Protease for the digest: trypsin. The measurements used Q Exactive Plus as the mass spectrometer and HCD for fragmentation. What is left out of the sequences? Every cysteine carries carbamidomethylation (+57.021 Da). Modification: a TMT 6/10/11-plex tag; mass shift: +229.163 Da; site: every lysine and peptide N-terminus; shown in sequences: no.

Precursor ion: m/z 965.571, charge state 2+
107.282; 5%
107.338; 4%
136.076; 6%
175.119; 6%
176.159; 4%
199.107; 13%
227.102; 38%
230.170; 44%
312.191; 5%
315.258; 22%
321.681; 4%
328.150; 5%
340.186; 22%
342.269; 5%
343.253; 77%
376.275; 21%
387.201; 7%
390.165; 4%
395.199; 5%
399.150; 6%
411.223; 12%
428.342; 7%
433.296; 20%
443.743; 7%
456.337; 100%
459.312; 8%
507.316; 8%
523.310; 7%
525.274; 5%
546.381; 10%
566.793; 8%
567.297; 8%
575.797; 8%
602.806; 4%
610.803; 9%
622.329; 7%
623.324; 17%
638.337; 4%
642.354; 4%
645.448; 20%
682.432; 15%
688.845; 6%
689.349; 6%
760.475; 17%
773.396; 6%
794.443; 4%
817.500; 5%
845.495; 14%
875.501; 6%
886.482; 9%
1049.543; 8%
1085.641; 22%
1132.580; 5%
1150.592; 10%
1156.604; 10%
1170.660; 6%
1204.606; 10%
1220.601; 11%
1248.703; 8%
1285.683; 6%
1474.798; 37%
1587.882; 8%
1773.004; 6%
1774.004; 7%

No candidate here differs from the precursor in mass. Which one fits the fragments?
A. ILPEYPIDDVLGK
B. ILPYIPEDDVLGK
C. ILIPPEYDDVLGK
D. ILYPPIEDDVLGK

The answer is ILPEYPIDDVLGK, option A. Matched b and y ions: 17 for A, 13 for B, 13 for C and 13 for D.

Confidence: confident
Interpreted peaks:
456.337	b2
343.253	b1
230.170	tag ion
227.102	internal-PE
1474.798	y11
315.258	a1
340.186	internal-LPE
1085.641	y8
376.275	y1
433.296	y2
645.448	y4
760.475	y5
682.432	b4
845.495	b5
199.107	internal-PE-28
546.381	y3
1248.703	y9
1587.882	y12
428.342	a2
1285.683	b9
136.076	imm Y
875.501	y6
1170.660	b8
817.500	a5
794.443	y12^2
390.165	internal-PEY